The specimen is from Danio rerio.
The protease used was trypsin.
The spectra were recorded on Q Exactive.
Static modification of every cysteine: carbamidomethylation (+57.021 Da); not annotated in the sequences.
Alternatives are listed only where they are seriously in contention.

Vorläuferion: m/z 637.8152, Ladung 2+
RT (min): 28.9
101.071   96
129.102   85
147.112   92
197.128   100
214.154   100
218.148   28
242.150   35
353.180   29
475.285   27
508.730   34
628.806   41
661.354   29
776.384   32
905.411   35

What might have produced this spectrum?
QLQEDADKEAK
Reliability: 99%

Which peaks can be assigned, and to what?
[(101.071, "a1"), (129.102, "y1-18"), (147.112, "y1"), (214.154, "a2"), (218.148, "y2"), (242.150, "b2"), (353.180, "b3-17"), (475.285, "y4"), (508.730, "y9-17(2+)"), (628.806, "parent-18(2+)"), (661.354, "y6"), (776.384, "y7"), (905.411, "y8")]

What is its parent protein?
Guanine nucleotide-binding protein G(T) subunit alpha-2 isoform X1 (gnat2, A0AC58G638), residues 22 to 32.

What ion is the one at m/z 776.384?
The signal at m/z 776.384 corresponds to y7, namely the last 7 residues (DADKEAK), charge 1+.

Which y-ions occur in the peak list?
y1, y2, y4, y6, y7 and y8.